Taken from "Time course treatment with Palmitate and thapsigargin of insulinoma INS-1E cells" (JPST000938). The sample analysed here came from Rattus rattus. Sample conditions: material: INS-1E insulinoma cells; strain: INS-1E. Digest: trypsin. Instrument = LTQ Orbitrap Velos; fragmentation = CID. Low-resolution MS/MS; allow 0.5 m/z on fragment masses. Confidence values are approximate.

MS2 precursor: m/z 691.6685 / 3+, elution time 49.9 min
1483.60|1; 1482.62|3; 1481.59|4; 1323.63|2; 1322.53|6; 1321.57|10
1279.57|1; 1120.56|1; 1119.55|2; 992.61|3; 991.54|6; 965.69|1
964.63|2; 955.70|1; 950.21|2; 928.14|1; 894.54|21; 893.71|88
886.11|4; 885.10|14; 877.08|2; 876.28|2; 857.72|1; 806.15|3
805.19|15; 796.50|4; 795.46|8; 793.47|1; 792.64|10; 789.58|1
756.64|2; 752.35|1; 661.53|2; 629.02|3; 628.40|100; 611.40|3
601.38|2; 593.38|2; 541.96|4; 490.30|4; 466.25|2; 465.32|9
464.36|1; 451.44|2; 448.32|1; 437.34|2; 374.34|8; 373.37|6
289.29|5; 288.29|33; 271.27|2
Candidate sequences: {"[+304.2054]-C[+57.0215]PGGLSDSSRFDSDLR": "99%"}
Modified residues: an iTRAQ 8-plex tag on the N-terminus and carbamidomethylation on C1 | Precursor mass error: -3.0 ppm | Matched intensity: 47% | Bonds covered: 5 of 15 | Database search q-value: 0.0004 | Protein match: Ankyrin repeat domain 13a (Ankrd13a, A0A8I5ZL63) | Residues: 759-774 | Measured neutral mass: 2071.984 Da
Assignments:
* 893.71 = b14++
* 288.29 = y2
* 805.19 = y15++
* 792.64 = b12++
* 1321.57 = b10
* 465.32 = b1
* 1322.53 = b10 isotope
* 991.54 = b7
* 541.96 = y9++
* 490.30 = y4
* 992.61 = b7 isotope
* 271.27 = y2-NH3
* 437.34 = a1
* 466.25 = b1 isotope